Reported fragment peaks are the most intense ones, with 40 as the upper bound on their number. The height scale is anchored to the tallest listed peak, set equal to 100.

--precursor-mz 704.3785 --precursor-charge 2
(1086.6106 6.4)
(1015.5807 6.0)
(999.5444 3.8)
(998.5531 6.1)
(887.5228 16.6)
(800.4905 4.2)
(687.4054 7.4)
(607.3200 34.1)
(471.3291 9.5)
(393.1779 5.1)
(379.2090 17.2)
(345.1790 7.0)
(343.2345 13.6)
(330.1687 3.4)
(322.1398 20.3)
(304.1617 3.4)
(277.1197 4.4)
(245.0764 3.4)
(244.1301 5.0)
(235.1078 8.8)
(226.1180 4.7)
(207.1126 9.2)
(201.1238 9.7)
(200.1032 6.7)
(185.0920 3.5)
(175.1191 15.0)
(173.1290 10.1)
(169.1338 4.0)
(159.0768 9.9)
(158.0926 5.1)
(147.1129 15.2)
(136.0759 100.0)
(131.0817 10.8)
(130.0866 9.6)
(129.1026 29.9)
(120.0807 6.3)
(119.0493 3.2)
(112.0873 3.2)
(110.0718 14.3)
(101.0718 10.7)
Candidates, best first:
* SAYAQSLTDKPVK (almost certain, 99%)
PTMs: none
Formula: C62H102N16O21
Monoisotopic mass: 1406.7405 Da
Precursor mass error: +1.4 ppm
Backbone bonds with an ion: 9 of 12
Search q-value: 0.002
From protein: 5-methyltetrahydropteroyltriglutamate--homocysteine methyltransferase (metE, Q7WKM7)
Species: Bordetella bronchiseptica
Order not shown by the fragments: S1-A2, T8-D9, P11-V12
Marked peaks: 101.0718 (Imm-Q), 129.1026 (y1-H2O), 130.0866 (y1-NH3), 131.0817 (a2), 136.0759 (Imm-Y), 147.1129 (y1), 159.0768 (b2), 173.1290 (internal SL-CO), 200.1032 (internal AQ), 201.1238 (internal SL), 207.1126 (internal AY-CO), 235.1078 (internal AY), 244.1301 (internal DK), 322.1398 (b3), 330.1687 (internal LTD), 343.2345 (y3), 345.1790 (internal TDK), 393.1779 (b4), 471.3291 (y4), 687.4054 (y6), 800.4905 (y7), 887.5228 (y8), 998.5531 (y9-NH3), 1015.5807 (y9), 1086.6106 (y10)

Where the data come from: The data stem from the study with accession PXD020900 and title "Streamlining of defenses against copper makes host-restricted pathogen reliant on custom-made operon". Material from Bordetella bronchiseptica was analysed. Cleaved with trypsin. The instrument in this experiment was Q Exactive.